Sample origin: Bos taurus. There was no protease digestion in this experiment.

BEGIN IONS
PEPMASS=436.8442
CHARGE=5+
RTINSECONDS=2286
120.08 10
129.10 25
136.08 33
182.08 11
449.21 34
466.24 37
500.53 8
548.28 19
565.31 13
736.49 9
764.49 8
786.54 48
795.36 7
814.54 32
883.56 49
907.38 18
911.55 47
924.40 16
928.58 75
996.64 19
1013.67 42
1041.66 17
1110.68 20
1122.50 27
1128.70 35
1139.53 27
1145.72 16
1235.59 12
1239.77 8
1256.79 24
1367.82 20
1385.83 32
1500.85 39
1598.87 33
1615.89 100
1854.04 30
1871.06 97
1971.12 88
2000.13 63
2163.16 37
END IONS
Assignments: [(1615.89, "b13"), (1871.06, "b15"), (928.58, "b7"), (786.54, "a6"), (911.55, "b7-NH3"), (1013.67, "a8"), (1500.85, "b12"), (466.24, "y3"), (1128.70, "b9"), (449.21, "y3-NH3"), (136.08, "imm(Y)"), (1598.87, "b13-NH3"), (814.54, "b6"), (1385.83, "b11"), (1854.04, "b15-NH3"), (1122.50, "y9-NH3"), (1139.53, "y9"), (1256.79, "b10"), (1110.68, "b9-H2O"), (1367.82, "b11-H2O"), (548.28, "y4-NH3"), (907.38, "y7-NH3"), (1041.66, "b8"), (924.40, "y7"), (565.31, "y4"), (1235.59, "y10-NH3"), (182.08, "y1"), (120.08, "imm(F)"), (1239.77, "b10-NH3"), (795.36, "y6")]
Possible peptides:
#1 RIRKLFNLSKEDDVRQY (almost certain, 99%)
PTMs: none
Monoisotopic mass: 2179.1862 Da
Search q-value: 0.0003
Observed mass: 2179.185 Da